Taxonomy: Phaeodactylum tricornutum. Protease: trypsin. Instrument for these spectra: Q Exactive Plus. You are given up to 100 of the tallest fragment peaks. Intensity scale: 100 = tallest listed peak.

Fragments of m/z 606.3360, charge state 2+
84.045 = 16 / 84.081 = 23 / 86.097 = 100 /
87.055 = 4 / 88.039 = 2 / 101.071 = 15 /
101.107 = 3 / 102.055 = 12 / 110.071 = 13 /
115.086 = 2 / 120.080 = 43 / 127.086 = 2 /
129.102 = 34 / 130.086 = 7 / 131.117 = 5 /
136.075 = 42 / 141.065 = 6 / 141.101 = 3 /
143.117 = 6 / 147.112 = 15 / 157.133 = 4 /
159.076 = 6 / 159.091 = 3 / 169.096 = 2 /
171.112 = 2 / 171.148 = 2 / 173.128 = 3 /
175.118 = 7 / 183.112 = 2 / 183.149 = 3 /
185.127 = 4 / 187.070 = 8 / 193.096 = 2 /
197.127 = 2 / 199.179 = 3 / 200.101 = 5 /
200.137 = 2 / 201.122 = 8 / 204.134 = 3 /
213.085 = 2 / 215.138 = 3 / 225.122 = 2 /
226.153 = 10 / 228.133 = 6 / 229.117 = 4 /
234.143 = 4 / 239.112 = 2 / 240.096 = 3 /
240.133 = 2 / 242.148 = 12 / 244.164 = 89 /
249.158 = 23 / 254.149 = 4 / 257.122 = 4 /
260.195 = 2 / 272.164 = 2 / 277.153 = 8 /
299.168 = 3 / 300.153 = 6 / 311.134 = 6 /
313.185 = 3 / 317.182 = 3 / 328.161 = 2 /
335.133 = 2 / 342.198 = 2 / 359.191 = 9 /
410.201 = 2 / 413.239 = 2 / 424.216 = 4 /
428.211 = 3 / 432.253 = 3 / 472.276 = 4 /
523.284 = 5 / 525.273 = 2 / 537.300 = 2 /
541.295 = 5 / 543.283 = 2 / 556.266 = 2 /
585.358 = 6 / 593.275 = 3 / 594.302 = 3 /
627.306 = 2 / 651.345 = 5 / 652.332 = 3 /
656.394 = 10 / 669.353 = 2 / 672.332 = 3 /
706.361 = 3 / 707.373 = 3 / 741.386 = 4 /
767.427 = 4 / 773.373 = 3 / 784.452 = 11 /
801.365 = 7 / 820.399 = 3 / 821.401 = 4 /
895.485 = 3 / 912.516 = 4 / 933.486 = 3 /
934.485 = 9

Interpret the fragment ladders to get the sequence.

Neutral precursor mass: 1210.657 Da, from m/z 606.3360 at charge 2+.

y ladder, starting at 19.018 for water plus a proton, read from the C-terminus:
y1 147.112: +128.094 = K
y2 244.164: +97.052 = P
y3 359.191: +115.027 = D
y4 472.276: +113.085 = L/I
y5 585.358: +113.082 = L/I
y6 656.394: +71.036 = A
y7 784.452: +128.058 = Q
y8 912.516: +128.064 = Q
Gap between the last y ion and the whole peptide (MH+): 299.15 = a gap that may be L/I + W (this step gives no order)

The b ions, taken from the N-terminus, build up from a proton (1.007):
b? 187.070: +186.063 = a gap that may be W, or A + D, or E + G (this step gives no order)
b? 300.153: +113.083 = L/I
b? 428.211: +128.058 = Q
b? 556.266: +128.055 = Q
b? 627.306: +71.040 = A

Sequence with mass gaps: [186.063 Da]LQQALLDPK. Each L may be isoleucine.

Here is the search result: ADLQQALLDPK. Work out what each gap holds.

AD accounts for the 186.063 gap (calc. 186.064).
Its calculated mass is 1210.656 Da, and the precursor gives 1210.657.

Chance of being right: 0.99
Ions assigned: 86.10 is Imm-L/I, 244.16 is y2, 129.10 is y1-H2O, 84.08 is Imm-K-NH3, 84.05 is Imm-Q-NH3, 147.11 is y1, 101.07 is Imm-Q, 784.45 is y7, 656.39 is y6, 226.15 is y2-H2O, 359.19 is y3, 187.07 is b2, 130.09 is y1-NH3, 300.15 is b3, 159.08 is a2, 585.36 is y5, 472.28 is y4, 767.43 is y7-NH3, 912.52 is y8, 313.19 is internal QAL, 428.21 is b4, 895.49 is y8-NH3, 101.11 is Imm-K, 627.31 is b6, 88.04 is Imm-D, 342.20 is internal LLD, 556.27 is b5, 328.16 is internal QQA, 410.20 is b4-H2O, 413.24 is internal ALLD
Likely interfering peptide: LRGSEEEFEFGYNLK (3+), giving 260.20 is y2, 537.30 is y4, 543.28 is b5, 741.39 is y6, 801.37 is b7